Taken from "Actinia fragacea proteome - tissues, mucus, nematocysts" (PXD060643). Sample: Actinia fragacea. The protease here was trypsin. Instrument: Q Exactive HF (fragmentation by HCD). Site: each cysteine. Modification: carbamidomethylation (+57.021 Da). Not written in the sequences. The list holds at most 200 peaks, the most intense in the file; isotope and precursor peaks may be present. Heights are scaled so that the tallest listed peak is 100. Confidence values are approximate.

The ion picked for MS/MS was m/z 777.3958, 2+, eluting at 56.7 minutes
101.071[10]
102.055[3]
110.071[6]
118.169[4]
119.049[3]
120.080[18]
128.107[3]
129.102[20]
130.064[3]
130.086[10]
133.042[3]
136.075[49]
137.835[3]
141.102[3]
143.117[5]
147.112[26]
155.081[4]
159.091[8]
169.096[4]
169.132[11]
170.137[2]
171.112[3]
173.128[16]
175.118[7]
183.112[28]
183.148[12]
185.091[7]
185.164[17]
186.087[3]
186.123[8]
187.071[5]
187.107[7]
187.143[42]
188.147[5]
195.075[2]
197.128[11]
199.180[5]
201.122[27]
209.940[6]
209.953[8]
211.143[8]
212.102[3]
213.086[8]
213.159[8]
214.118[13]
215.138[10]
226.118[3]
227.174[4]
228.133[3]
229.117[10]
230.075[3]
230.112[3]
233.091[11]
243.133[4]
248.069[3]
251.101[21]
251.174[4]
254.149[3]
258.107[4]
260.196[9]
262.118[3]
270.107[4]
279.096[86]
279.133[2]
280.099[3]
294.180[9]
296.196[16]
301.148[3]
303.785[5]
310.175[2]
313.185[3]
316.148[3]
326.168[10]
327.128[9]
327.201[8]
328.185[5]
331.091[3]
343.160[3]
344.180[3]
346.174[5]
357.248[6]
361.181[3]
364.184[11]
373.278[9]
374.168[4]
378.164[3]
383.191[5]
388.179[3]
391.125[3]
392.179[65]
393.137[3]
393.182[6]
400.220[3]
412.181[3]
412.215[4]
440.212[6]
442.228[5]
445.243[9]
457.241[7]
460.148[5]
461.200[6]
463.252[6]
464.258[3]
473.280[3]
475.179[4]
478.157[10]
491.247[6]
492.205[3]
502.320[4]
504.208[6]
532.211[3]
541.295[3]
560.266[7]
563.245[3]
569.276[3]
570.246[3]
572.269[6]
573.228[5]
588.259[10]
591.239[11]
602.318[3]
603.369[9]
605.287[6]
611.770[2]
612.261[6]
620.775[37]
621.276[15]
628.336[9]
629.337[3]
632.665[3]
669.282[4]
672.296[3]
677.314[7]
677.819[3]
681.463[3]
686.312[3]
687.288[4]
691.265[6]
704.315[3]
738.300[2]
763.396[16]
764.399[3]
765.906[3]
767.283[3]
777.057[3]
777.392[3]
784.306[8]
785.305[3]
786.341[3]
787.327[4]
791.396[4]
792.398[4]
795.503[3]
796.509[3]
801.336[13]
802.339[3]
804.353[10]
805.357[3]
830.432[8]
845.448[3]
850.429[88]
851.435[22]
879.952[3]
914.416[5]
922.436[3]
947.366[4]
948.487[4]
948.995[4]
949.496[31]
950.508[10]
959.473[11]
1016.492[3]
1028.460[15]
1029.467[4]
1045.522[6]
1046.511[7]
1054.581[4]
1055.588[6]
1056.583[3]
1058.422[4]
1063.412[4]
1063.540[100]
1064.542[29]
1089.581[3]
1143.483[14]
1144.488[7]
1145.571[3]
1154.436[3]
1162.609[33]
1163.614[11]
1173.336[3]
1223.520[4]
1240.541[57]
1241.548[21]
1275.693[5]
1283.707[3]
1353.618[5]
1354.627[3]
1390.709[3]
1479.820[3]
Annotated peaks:
  147.112 y1 +K
  260.196 y2 +I
  373.278 y3 +L
  502.320 y4 +E
  603.369 y5 +T
  763.396 y6 +C
  850.429 y7 +S
  949.496 y8 +V
  1063.540 y9 +N
  1162.609 y10 +V
  1275.693 y11 +L
  1390.709 y12 +D
  279.096 b2 +YD
  392.179 b3 +L
  491.247 b4 +V
  605.287 b5 +N
  791.396 b7 +VS
  129.102 y1-H2O
  130.086 y1-NH3
  1045.522 y9-H2O
  1046.511 y9-NH3
  1145.571 y10-NH3
  374.168 b3-H2O
  588.259 b5-NH3
  251.101 a2
  364.184 a3
  463.252 a4
  777.392 precursor^2
  169.096 internal VS-H2O
  185.164 internal LV-CO
  186.123 internal VN-CO
  187.107 internal VS
  199.180 internal LI-CO
  213.159 internal LV
  214.118 internal VN
  215.138 internal EL-CO
  227.174 internal LI
  229.117 internal DL
  243.133 internal EL
  248.069 internal SC
  301.148 internal NVS
  313.185 internal VNV
  326.168 internal TEL-H2O
  327.201 internal LVN
  328.185 internal DLV
  344.180 internal TEL
  391.125 internal CTE
  442.228 internal DLVN
  478.157 internal SCTE
  504.208 internal CTEL
  102.055 Imm-E
  133.042 Imm-C(cam)
  136.075 Imm-Y
  280.099 b2 isotope
  393.182 b3 isotope
  464.258 a4 isotope
  764.399 y6 isotope
  792.398 b7 isotope
  851.435 y7 isotope
  950.508 y8 isotope
  1064.542 y9 isotope
  1163.614 y10 isotope
Peptide call: YDLVNVSCTELIK
Match confidence: 0.99
Modified residues: only the fixed ones; Molecular formula: C68H112N16O23S; Precursor error: -2.3 ppm; Intensity explained: 50%; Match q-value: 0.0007; Source protein: Adenylate kinase 8-like (LOC116297731, A0A6P8I9Q3); Protein positions: 291-303; Order not shown by the fragments: none
Probably co-isolated: VTLPDNLNDDYFK, charge 2, m/z 777.38; its peaks: b2 201.122, y2 294.180, y3 457.241, y4 572.269, y6 801.336, y7 914.416, y8 1028.460, y9 1143.483, y10 1240.541, y11 1353.618